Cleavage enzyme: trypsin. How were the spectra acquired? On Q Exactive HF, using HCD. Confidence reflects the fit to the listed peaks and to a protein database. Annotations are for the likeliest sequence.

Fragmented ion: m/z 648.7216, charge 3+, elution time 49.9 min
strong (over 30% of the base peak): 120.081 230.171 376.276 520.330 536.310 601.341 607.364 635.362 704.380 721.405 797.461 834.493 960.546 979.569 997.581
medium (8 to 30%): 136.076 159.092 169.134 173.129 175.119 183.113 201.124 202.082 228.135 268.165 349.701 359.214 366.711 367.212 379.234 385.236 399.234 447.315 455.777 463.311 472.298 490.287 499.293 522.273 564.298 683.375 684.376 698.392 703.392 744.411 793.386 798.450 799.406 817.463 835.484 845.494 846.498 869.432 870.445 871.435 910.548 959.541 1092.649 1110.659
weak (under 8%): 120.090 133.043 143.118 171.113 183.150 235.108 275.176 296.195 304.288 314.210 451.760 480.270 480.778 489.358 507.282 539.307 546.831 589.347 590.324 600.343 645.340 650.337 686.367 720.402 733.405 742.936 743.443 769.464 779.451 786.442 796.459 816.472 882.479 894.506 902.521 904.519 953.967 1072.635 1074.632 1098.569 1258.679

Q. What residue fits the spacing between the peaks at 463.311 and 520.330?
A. Gap of 57.019 observed, consistent with residue mass 57.021 for glycine (G).

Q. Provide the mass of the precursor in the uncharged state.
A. 1943.143 Da, found by subtracting 1.00728 from the m/z and multiplying the difference by 3.

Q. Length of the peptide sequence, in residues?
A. 14 residues long.

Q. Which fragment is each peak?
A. internal LS-CO = 173.129; internal LS-H2O = 183.113; internal LS = 201.124; internal NS = 202.082; internal LN = 228.135; cleaved tag = 230.171; internal LSI-H2O = 296.195; internal LSI = 314.210; b1 = 359.214; y1 = 376.276; y2 = 463.311; b2 = 472.298; y3 = 520.330; y4-H2O = 589.347; b3 = 601.341; y4 = 607.364; b4 = 698.392; y5-H2O = 703.392; y5-NH3 = 704.380; y5 = 721.405; a5 = 769.464; b5-H2O = 779.451; b5 = 797.461; y6-H2O = 816.472; y6-NH3 = 817.463; y6 = 834.493; b6 = 910.548; b7-H2O = 979.569; b7 = 997.581; b8-H2O = 1092.649; b8 = 1110.659

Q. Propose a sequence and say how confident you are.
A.
1. (tmt)-EIEPVLSILNSGSK(tmt) (prob. 0.99)
Likely interfering peptide: (tmt)-EYLPIGGLADFC(cam)K(tmt)/3 at m/z 647.69, with y2 = 536.310; b3 = 635.362; y3 = 683.375; b5 = 845.494; b6 = 902.521; b7 = 959.541